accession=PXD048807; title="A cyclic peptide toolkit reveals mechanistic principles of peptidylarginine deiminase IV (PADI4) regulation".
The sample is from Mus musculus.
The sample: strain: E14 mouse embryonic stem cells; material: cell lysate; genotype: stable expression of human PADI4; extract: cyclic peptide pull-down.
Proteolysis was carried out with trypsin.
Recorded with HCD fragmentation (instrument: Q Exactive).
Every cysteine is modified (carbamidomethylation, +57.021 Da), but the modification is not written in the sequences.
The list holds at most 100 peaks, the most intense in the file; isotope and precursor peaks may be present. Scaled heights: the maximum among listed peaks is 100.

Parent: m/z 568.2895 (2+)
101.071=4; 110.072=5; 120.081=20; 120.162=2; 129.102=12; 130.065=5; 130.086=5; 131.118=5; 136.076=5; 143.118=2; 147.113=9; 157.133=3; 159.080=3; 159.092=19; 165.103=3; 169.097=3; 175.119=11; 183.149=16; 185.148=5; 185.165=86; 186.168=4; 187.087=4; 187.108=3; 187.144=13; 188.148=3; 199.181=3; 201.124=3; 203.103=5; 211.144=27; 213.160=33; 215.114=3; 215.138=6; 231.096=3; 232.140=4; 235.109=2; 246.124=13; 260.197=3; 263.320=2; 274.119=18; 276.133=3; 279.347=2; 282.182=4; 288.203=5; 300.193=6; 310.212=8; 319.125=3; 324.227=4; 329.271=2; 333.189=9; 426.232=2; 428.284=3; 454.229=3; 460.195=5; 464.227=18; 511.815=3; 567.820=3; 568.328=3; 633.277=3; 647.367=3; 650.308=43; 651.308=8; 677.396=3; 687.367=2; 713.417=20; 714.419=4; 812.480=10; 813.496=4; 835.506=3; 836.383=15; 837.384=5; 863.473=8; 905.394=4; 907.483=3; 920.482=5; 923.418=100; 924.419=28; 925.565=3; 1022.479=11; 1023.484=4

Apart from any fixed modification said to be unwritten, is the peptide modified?
Nope.

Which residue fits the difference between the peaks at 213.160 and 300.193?
The separation is 87.033, consistent with serine (S) at residue mass 87.032.

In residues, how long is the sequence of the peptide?
Length: 9 residues.

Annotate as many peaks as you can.
175.119 y1, 232.140 y2, 333.189 y3, 464.227 y4, 650.308 y5, 836.383 y6, 923.418 y7, 1022.479 y8, 213.160 b2, 300.193 b3, 215.114 y2-NH3, 633.277 y5-NH3, 282.182 b3-H2O, 185.165 a2, 169.097 int. VS-H2O, 187.108 int. VS, 246.124 int. SW-CO, 274.119 int. SW, 460.195 int. SWW, 159.092 immonium W, 186.168 a2 13C, 651.308 y5 13C, 837.384 y6 13C, 924.419 y7 13C, 1023.484 y8 13C

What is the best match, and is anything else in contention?
IVSWWMTGR (almost certain, 99%)

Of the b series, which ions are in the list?
b2 and b3.